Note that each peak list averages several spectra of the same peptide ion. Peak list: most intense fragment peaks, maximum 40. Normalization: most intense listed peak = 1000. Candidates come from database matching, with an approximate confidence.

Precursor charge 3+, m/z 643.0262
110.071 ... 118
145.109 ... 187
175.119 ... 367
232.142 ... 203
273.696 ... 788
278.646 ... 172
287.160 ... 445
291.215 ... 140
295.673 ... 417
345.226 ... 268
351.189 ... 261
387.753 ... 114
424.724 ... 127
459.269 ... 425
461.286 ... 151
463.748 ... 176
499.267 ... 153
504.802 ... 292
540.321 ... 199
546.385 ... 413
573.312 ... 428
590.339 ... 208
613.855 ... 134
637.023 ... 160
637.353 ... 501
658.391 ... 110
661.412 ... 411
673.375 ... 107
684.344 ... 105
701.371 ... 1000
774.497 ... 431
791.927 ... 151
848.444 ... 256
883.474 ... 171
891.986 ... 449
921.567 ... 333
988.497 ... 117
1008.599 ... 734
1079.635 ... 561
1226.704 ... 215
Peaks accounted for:
175.119 → y1
546.385 → y3
273.696 → y3 2+
661.412 → y4
774.497 → y5
387.753 → y5 2+
921.567 → y6
461.286 → y6 2+
1008.599 → y7
504.802 → y7 2+
1079.635 → y8
540.321 → y8 2+
1226.704 → y9
613.855 → y9 2+
791.927 → y12 2+
232.142 → b1
345.226 → b2
459.269 → b3
573.312 → b4
701.371 → b5
848.444 → b6
684.344 → b5-NH3
988.497 → b8-H2O
673.375 → a5
637.023 → p-H2O 3+
637.353 → p-NH3 3+
145.109 → tag ion
Rank 1: (itraq4)-SLNNQFASFIDK(itraq4)VR [0.99]
Modified residues: an iTRAQ 4-plex tag on the N-terminus and an iTRAQ 4-plex tag on K12
Theoretical neutral mass: 1926.0567 Da
Explained intensity: 75%
Bonds covered: 12 of 13
Order not fixed by the main ion series: K12-V13

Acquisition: The material is from Plasmodium falciparum. Fragmentation = HCD.